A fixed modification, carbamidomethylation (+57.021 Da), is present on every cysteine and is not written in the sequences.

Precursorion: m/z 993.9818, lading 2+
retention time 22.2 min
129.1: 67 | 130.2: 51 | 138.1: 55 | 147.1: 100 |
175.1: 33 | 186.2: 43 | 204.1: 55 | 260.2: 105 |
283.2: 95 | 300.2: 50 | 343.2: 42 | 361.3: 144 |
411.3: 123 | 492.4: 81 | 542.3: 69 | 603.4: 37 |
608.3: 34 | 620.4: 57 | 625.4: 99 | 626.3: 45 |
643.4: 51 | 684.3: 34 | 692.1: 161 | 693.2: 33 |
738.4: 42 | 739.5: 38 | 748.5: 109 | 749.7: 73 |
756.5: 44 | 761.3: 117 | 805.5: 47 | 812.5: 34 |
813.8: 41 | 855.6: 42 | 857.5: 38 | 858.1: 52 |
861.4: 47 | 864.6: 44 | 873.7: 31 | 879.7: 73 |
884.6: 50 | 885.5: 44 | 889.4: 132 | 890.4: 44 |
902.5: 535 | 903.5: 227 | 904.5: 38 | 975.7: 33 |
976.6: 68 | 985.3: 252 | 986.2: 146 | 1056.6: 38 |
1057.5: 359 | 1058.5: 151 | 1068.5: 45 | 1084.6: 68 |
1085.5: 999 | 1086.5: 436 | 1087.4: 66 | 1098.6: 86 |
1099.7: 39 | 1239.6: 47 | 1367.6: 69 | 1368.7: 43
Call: SGQ[+0.9840]SEDRQPVPGQQMTLK (more likely than not); alternatively SGQSEDRQ[+0.9840]PVPGQQMTLK (less likely)
Taxon: Homo sapiens
Observed mass: 1985.949 Da
Annotation for the first candidate:
b10: 1085.5
y8: 902.5
b10+i: 1086.5
a10: 1057.5
precursor-18^2: 985.3
y8+i: 903.5
y12^2: 692.1
y3: 361.3
b8: 889.4
b7: 761.3
y6: 748.5
y2: 260.2
y1: 147.1
y10: 1098.6
y4: 492.4
b13: 1367.6
y1-18: 129.1
y5: 620.4
y8-18: 884.6
b12: 1239.6
y7: 805.5
a8: 861.4
b10-17: 1068.5
b8+i: 890.4
b13+i: 1368.7
b4-18: 343.2
y10+i: 1099.7
y15^2: 857.5
y5-17: 603.4

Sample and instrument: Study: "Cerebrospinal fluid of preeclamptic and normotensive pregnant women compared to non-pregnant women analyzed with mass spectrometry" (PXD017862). The sample was sourced from Homo sapiens. The peptides result from digestion with trypsin. The fragmentation method was HCD, and the measurements were made on Orbitrap Fusion Lumos. MS2 resolution: low (0.5 m/z tolerance).